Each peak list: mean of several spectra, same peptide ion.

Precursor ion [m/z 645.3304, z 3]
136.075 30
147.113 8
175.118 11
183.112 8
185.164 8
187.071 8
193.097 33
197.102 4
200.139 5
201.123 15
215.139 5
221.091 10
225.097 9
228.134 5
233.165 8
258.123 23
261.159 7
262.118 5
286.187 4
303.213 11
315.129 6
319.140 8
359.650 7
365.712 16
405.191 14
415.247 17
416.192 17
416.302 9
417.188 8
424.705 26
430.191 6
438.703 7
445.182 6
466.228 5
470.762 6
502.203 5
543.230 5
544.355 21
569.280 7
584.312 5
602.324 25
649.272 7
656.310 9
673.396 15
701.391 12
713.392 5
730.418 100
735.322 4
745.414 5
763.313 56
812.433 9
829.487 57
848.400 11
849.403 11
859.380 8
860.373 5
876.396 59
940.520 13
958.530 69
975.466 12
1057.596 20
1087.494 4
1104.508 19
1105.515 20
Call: GYSHGFN(deam)IVEVGEQIRK - 99%
Calculated monoisotopic mass: 1932.9694 Da
Intensity explained: 51%
Cleavages seen: 12 of 16
Source protein: Ketol-acid reductoisomerase (NADP(+)) (ilvC, P05793)
Location: 129-145
Organism: Escherichia coli
Residues whose order the peaks leave open: G1-Y2, S3-H4, N7-I8, Q14-I15
Annotation:
- y1 +K, 147.113
- y2 +R, 303.213
- y4 +QI, 544.355
- y5 +E, 673.396
- y6 +G, 730.418
- y6^2, 365.712
- y7 +V, 829.487
- y7^2, 415.247
- y8 +E, 958.530
- y9 +V, 1057.596
- b2 +GY, 221.091
- b4 +SH, 445.182
- b5 +G, 502.203
- b6 +F, 649.272
- y2-17, 286.187
- y3-17^2, 200.139
- y6-17, 713.392
- y8-18, 940.520
- y8-18^2, 470.762
- b8-18^2, 430.191
- a2, 193.097
- a4, 417.188
- internal GE, 187.071
- internal SH-28, 197.102
- internal SH, 225.097
- internal GEQ, 315.129
- imm. Y, 136.075

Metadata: organism=Escherichia coli. Peptides were fragmented with HCD.